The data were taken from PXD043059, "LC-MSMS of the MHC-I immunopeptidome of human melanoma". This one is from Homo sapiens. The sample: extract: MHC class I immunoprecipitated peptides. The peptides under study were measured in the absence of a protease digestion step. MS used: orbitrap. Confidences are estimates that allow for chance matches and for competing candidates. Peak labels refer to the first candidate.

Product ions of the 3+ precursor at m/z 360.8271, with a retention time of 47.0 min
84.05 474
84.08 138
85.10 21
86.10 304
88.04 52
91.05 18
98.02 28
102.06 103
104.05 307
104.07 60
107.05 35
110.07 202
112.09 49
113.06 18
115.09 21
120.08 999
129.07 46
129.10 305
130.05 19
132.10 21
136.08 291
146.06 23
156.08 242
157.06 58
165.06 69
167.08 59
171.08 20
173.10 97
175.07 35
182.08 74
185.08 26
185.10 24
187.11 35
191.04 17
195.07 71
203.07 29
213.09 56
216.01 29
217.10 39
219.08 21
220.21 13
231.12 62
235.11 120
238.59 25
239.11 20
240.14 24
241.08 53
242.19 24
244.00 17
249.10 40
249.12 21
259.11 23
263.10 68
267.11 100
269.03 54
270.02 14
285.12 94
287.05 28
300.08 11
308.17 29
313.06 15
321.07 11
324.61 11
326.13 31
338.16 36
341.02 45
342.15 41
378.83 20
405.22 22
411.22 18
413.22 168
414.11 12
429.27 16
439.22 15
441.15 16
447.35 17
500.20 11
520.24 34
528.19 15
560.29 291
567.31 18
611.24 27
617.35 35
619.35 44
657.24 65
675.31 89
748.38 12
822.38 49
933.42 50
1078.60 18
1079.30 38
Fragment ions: 156.08 is y(1), 285.12 is y(2), 413.22 is y(3), 560.29 is y(4), 675.31 is y(5), 338.16 is y(5)²⁺, 822.38 is y(6), 267.11 is y(2)-H2O, 933.42 is y(7)-H2O, 241.08 is b(2)-H2O, 102.06 is a(1), 520.24 is int(DFKE), 84.05 is immonium E-H2O, 84.08 is immonium K-NH3, 88.04 is immonium D, 110.07 is immonium H, 120.08 is immonium F
Assignment: EEFDFKEH, very high, 99%
Modified residues: none
Molecular formula: C49H65N11O17
Calculated mass: 1079.4560 Da
Backbone bonds with an ion: 6 of 7
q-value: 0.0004
Organism: Homo sapiens
Residues the ladder does not order: none